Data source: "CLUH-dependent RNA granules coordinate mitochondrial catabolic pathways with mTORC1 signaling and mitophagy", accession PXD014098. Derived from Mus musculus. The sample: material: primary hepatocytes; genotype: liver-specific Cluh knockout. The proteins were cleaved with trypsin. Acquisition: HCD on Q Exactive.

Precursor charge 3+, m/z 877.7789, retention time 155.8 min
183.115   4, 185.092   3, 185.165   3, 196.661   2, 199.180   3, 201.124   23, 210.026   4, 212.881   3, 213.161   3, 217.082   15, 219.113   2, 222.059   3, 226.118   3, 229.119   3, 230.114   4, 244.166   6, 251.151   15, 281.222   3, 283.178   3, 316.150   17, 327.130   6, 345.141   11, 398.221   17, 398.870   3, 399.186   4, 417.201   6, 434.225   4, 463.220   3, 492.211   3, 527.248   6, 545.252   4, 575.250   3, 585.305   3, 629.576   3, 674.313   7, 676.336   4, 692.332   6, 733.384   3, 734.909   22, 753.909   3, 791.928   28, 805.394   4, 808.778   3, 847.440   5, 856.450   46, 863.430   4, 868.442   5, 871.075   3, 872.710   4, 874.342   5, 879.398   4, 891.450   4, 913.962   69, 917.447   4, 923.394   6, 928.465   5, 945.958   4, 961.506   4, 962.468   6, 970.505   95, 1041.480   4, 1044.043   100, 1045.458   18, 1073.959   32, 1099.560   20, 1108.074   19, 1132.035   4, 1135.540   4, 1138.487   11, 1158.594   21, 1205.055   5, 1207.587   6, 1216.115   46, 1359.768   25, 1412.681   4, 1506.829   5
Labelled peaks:
585.305	y5
734.909	y12(2+)
791.928	y13(2+) +N
856.450	y14(2+) +E
913.962	y15(2+) +D
970.505	y16(2+) +I
1044.043	y17(2+) +F
1158.594	y19(2+) +TQ
1216.115	y20(2+) +D
201.124	b2 +TV
316.150	b3 +D
417.201	b4 +T
545.252	b5 +Q
692.332	b6 +F
1108.074	b19(2+)
847.440	y14-18(2+)
961.506	y16-18(2+)
1207.587	y20-17(2+)
183.115	b2-18
399.186	b4-18
527.248	b5-18
674.313	b6-18
1099.560	b19-17(2+)
217.082	int DT
229.119	int ID
230.114	int TQ
327.130	int DTQ-18
345.141	int DTQ
492.211	int DTQF
Plausible peptides: {"TVDTQFIDENPELFQLRPAQNR": "99%"}
Mods: none; Molecular formula: C115H179N33O38; Calculated mass: 2630.3089 Da; Mass error: +2.3 ppm; Intensity explained: 69%; Bond coverage: 11 of 21; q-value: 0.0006; Measured neutral mass: 2630.315 Da; Peptide ends: one end was not made by the enzyme; Order not fixed by the main ion series: T1-V2, P11-R17, P18-A19, Q20-R22